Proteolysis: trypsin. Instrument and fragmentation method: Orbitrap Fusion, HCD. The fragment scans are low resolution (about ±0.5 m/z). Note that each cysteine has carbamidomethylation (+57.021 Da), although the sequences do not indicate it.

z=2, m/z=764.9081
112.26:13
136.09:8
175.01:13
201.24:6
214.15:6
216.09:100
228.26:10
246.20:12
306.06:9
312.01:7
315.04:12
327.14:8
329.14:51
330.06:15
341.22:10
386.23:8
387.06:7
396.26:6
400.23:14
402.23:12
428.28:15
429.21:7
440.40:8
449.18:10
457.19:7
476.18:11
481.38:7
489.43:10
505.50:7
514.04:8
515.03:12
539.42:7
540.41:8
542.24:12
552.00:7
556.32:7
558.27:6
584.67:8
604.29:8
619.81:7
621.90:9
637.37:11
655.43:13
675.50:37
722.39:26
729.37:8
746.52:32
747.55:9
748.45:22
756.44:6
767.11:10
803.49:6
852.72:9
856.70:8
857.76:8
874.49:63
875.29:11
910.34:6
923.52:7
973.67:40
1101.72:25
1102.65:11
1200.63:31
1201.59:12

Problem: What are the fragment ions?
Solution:
175.01,y1
216.09,b2
228.26,y2-H2O
246.20,y2
312.01,b3-NH3
329.14,b3
400.23,a4
428.28,b4
476.18,y4
539.42,b5-NH3
556.32,b5
604.29,y5
637.37,b6-H2O
655.43,b6
675.50,y6
729.37,y7-NH3
746.52,y7
747.55,y7 iso1
874.49,y8
973.67,y9
1101.72,y10
1102.65,y10 iso1
1200.63,y11
1201.59,y11 iso1

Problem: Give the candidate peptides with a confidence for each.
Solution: SQIVQVQAAQTEAR
Certainty: very high
Alternative assignments: nothing close

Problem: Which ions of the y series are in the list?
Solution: y1, y2, y4, y5, y6, y7, y8, y9, y10 and y11.

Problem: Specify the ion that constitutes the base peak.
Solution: m/z 216.09, ion b2, the first 2 residues (SQ), charge 1+.

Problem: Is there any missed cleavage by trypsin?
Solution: There are none.